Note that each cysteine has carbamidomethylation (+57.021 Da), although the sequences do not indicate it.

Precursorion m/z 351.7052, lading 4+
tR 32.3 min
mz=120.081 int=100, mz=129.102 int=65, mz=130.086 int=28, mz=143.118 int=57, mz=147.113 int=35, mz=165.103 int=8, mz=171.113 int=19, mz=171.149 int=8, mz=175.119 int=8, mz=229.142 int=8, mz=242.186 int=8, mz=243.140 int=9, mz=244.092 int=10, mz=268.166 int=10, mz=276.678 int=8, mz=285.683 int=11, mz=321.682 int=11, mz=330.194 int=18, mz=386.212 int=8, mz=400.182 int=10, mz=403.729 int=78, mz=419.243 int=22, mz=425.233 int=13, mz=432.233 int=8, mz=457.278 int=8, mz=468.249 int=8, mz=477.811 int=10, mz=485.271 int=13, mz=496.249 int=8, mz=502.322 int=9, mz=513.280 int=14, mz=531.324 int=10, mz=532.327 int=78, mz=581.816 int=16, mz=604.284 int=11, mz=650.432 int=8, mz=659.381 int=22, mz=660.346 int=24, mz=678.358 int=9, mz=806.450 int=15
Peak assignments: y1 +K at 147.113, y4 +RLD at 531.324, y5 +Q at 659.381, y5(2+) at 330.194, y6 +F at 806.450, y6(2+) at 403.729, y9(2+) +NEL at 581.816, b2 +LK at 242.186, b4 +NE at 485.271, b4(2+) at 243.140, y1-H2O at 129.102, y1-NH3 at 130.086, y5-NH3(2+) at 321.682, b4-NH3 at 468.249, a4 at 457.278, NE internal at 244.092, FQR internal at 432.233, QRLD internal at 513.280, Imm-F at 120.081
Putative IDs:
* LKNELFQRLDK | confident
Modified residues: none; Calculated mass: 1402.7932 Da; Matched intensity: 58%; Bond coverage: 6 of 10; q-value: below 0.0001; Observed mass: 1402.792 Da

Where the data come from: Species in the dataset: Homo sapiens and Mus musculus. Sample details: strain: C57BL/6; material: cerebellum; genotype: wild type; extract: whole tissue lysate (8 M urea); method: Orbitrap Exploris 480. The digesting enzyme was trypsin. The technique used to fragment the peptides was HCD.